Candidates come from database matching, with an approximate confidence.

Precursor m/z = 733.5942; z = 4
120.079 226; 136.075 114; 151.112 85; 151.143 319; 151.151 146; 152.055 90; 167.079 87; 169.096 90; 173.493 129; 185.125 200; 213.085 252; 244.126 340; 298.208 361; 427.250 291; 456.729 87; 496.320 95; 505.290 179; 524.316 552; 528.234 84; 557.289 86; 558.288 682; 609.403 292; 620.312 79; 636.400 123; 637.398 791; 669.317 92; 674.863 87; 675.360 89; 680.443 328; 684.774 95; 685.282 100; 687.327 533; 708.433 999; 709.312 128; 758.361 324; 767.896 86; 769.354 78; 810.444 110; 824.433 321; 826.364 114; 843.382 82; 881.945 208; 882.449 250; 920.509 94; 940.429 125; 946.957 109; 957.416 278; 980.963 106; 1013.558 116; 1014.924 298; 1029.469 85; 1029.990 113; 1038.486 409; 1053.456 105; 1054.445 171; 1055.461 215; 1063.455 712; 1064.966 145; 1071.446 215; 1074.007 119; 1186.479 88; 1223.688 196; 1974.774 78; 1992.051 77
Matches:
- R[Label:13C(6)15N(4)]PLFLAPDFDR[Label:13C(6)15N(4)]WLDES[Phospho]DAEMELR[Label:13C(6)15N(4)]: 0.99
PTMs: a heavy SILAC label on R1, a heavy SILAC label on R11, phosphorylation on S16 and a heavy SILAC label on R23
Formula: C108[13C]18H190N21[15N]12O42PS
Source protein: Very-long-chain (3R)-3-hydroxyacyl-CoA dehydratase 3 (HACD3, Q9P035)
Residues: 99-121
Organism: Homo sapiens
Precursor neutral mass: 2930.348 Da
Residues the ladder does not order: R1-F4, P7-D8, F9-R11, E15-D17
Matched peaks:
185.13	y1
298.21	y2
427.25	y3
558.29	y4
687.33	y5
758.36	y6
524.32	b4
637.40	b5
708.43	b6
920.51	b8
674.86	b11++
767.90	b12++
824.43	b13++
881.95	b14++
669.32	y5-H2O
1071.45	y9-H3PO4
1186.48	y10-H3PO4
826.36	y13-H3PO4++
957.42	y15-H3PO4++
1014.92	y16-H3PO4++
1063.46	y17-H3PO4++
1038.49	b17-H3PO4++
1074.01	b18-H3PO4++
496.32	a4
609.40	a5
680.44	a6
169.10	internal AP
213.09	internal PD
120.08	imm F
675.36	b11++ isotope
882.45	b14++ isotope

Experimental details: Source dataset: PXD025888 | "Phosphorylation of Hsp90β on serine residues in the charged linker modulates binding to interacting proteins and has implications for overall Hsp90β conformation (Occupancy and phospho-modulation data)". The sample originates from Homo sapiens. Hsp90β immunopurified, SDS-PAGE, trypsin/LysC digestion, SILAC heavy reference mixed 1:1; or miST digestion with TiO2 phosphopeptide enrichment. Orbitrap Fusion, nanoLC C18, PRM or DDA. The measurements were made on Orbitrap Fusion.